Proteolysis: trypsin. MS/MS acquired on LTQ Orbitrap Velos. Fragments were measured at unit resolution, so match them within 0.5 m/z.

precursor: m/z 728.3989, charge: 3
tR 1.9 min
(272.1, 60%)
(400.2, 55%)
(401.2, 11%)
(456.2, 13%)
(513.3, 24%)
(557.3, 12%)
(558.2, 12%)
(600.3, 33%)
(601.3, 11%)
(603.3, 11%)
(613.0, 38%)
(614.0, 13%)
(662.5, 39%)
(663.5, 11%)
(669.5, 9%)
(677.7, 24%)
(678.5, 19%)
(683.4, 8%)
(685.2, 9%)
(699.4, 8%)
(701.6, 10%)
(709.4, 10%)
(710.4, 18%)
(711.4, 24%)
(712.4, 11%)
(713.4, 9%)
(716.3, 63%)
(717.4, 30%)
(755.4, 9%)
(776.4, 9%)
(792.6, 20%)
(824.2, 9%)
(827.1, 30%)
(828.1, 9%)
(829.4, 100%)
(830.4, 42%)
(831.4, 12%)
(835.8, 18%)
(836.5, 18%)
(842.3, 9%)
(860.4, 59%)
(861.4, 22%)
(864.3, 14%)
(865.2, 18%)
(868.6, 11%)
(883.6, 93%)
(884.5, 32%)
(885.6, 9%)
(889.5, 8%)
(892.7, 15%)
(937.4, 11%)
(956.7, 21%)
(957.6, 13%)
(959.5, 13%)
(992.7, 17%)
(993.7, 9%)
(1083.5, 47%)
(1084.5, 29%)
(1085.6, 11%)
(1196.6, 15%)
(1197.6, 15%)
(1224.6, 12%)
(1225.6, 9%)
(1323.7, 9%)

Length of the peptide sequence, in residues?
Its length is 20 residues.

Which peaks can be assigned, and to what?
829.4 b8, 883.6 b17-H2O²⁺, 716.3 b7, 272.1 y2, 860.4 y7, 400.2 y3, 830.4 b8 13C, 662.5 b13²⁺, 613.0 b12²⁺, 600.3 y5, 717.4 b7 13C, 827.1 b16-H2O²⁺, 711.4 y6-H2O, 513.3 y4, 677.7 y12²⁺, 861.4 y7 13C, 956.7 b18²⁺, 792.6 b15²⁺, 892.7 b17²⁺, 864.3 y15²⁺, 456.2 b5, 959.5 y8, 1224.6 b12, 401.2 y3 13C, 712.4 y6-H2O 13C, 601.3 y5 13C, 603.3 b6, 1323.7 b13, 1225.6 b12 13C

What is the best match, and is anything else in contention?
VAGEVFILPLNAVMESLQPR - firm, 99%

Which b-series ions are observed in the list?
b5, b6, b7, b8, b12, b13, b15, b17 and b18.

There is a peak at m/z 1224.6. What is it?
The annotation at m/z 1224.6 is b12, which stands for the first 12 residues (VAGEVFILPLNA), charge 1+.

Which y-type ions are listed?
y2, y3, y4, y5, y7, y8, y12 and y15.

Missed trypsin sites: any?
None present.